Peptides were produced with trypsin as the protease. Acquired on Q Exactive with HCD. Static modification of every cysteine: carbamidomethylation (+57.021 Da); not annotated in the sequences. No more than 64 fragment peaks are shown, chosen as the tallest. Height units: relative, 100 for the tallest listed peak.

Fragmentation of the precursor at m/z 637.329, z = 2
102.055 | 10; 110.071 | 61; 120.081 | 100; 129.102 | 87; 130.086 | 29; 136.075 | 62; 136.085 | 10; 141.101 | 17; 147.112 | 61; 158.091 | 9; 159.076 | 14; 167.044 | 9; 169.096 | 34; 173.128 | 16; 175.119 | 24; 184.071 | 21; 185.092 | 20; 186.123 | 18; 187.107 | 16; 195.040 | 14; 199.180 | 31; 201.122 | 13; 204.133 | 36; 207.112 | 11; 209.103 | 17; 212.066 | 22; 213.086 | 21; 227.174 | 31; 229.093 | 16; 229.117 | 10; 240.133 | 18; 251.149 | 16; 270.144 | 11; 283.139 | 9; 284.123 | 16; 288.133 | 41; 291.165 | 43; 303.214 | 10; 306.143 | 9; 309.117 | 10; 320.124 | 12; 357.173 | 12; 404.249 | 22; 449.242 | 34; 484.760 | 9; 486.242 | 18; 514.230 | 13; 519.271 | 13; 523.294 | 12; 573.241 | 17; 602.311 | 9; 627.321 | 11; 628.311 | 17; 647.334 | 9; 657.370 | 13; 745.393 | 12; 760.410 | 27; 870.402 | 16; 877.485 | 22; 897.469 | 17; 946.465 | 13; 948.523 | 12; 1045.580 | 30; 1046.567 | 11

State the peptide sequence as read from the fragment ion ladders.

For the precursor at m/z 637.329 in charge state 2+, the neutral mass is 1272.643 Da.

y ions read from the C-terminal end; the starting point is water plus a proton (19.018):
y1 147.112: +128.094 = K
y2 204.133: +57.021 = G
y3 291.165: +87.032 = S
y4 404.249: +113.084 = L/I
y5 519.271: +115.022 = D
y6 647.334: +128.063 = Q
y7 760.410: +113.076 = L/I
y8 897.469: +137.059 = H
From the final y ion to the whole peptide (MH+): 376.18 = a gap that this step does not resolve

Stepping through the b ions from the N-terminus, beginning from a proton (1.007):
b2 159.076: +158.069 = possibly A + S, or G + T (order not shown)
b3 306.143: +147.067 = F
b? 627.321: +321.178 = a gap that this step does not resolve
b? 870.402: +243.081 = possibly D + Q, or E + N, or G + W (order not shown)

b 306.143 plus y 897.469 differs from the neutral mass plus two protons by 71.05 = A

Combined: <158.069>FAHLQDLSGK. These steps give only the mass of each gap. L = Leu or Ile.

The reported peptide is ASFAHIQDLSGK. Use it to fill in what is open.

- AS: calculated 158.069, observed 158.069
The peptide's calculated mass is 1272.646 Da.

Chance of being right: 0.99
Annotation:
m/z 110.071: H immonium
m/z 120.081: F immonium
m/z 129.102: y1-H2O
m/z 130.086: y1-NH3
m/z 147.112: y1
m/z 159.076: b2
m/z 173.128: LS-CO internal
m/z 186.123: y2-H2O
m/z 187.107: y2-NH3
m/z 201.122: LS internal
m/z 204.133: y2
m/z 209.103: AH internal
m/z 229.117: DL internal
m/z 251.149: HI internal
m/z 288.133: b3-H2O
m/z 291.165: y3
m/z 306.143: b3
m/z 357.173: IQD internal
m/z 404.249: y4
m/z 449.242: y8++
m/z 484.760: y9++
m/z 519.271: y5
m/z 627.321: b6
m/z 647.334: y6
m/z 760.410: y7
m/z 870.402: b8
m/z 897.469: y8